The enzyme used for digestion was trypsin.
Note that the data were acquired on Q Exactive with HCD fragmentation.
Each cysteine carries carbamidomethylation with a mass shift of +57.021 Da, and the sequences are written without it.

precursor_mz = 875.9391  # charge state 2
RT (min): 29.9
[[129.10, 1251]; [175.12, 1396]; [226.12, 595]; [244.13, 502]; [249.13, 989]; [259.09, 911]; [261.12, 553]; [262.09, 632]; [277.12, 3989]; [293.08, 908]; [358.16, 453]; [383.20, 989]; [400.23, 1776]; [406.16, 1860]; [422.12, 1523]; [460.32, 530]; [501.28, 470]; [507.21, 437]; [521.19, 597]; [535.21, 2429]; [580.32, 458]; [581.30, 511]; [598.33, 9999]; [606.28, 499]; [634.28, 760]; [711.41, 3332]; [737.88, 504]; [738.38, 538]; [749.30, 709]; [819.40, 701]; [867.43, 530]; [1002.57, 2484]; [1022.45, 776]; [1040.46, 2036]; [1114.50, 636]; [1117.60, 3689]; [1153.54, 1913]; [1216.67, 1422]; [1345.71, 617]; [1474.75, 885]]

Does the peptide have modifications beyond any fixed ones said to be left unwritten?
Yes, modified as follows: dioxidation on M2.

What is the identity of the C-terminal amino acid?
Arginine, written R.

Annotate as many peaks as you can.
598.33 [y5], 277.12 [b2], 1117.60 [y9], 711.41 [y6], 1002.57 [y8], 535.21 [b4], 1040.46 [b8], 1153.54 [b9], 406.16 [b3], 400.23 [y3], 422.12 [int. M(+31.99)EE], 1216.67 [y10], 175.12 [y1], 383.20 [y3-17], 249.13 [a2], 259.09 [int. EE], 293.08 [int. M(+31.99)E], 1474.75 [y12], 1022.45 [b8-18], 634.28 [b5], 749.30 [b6], 819.40 [y13(2+)], 1345.71 [y11], 521.19 [int. M(+31.99)EEV], 226.12 [int. PQ], 738.38 [y12(2+) 13C], 867.43 [precursor-17(2+)], 581.30 [y5-17], 737.88 [y12(2+)], 244.13 [int. DK], 606.28 [a5], 501.28 [y4], 580.32 [y5-18], 358.16 [int. EEV], 507.21 [a4]

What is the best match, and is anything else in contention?
LM(+31.99)EEVDKYIPTPQR - fairly confident, 90%